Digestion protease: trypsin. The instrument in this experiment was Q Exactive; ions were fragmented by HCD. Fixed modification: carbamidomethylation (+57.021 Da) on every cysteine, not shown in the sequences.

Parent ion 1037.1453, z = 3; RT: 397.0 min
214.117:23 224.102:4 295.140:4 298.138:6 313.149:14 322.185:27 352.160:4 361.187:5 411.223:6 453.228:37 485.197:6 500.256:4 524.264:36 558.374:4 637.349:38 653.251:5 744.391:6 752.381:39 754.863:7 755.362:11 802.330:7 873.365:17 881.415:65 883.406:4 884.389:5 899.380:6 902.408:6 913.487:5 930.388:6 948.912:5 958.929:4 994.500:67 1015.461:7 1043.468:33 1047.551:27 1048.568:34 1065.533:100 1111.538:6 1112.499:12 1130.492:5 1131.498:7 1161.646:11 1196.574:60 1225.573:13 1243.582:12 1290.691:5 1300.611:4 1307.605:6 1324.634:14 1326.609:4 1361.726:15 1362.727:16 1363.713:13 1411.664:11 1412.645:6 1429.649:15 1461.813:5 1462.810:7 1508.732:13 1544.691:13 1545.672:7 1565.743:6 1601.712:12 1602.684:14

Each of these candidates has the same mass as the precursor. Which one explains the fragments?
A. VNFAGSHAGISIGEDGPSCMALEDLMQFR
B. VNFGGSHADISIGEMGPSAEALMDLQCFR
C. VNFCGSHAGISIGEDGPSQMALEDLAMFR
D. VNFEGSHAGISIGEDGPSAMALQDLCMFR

It's C: VNFCGSHAGISIGEDGPSQMALEDLAMFR.

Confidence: near certain
Interpreted peaks: b2 at 214.117, internal PSQ-H2O at 295.140, internal PSQ at 313.149, y2 at 322.185, b3 at 361.187, y3 at 453.228, y4 at 524.264, y5 at 637.349, y6 at 752.381, y13^2 at 754.863, y13^2 13C at 755.362, b7 at 802.330, b8 at 873.365, y7 at 881.415, b18-H2O^2 at 884.389, b9 at 930.388, b19-NH3^2 at 948.912, y8 at 994.500, b10 at 1043.468, y9 at 1065.533, b11-H2O at 1112.499, b11 at 1130.492, b11 13C at 1131.498, y10 at 1196.574, b12-H2O at 1225.573, b12 at 1243.582, b13 at 1300.611, y11-NH3 at 1307.605, y11 at 1324.634, y12 at 1411.664, b14 at 1429.649, y13 at 1508.732, b15 at 1544.691, y14 at 1565.743, b16 at 1601.712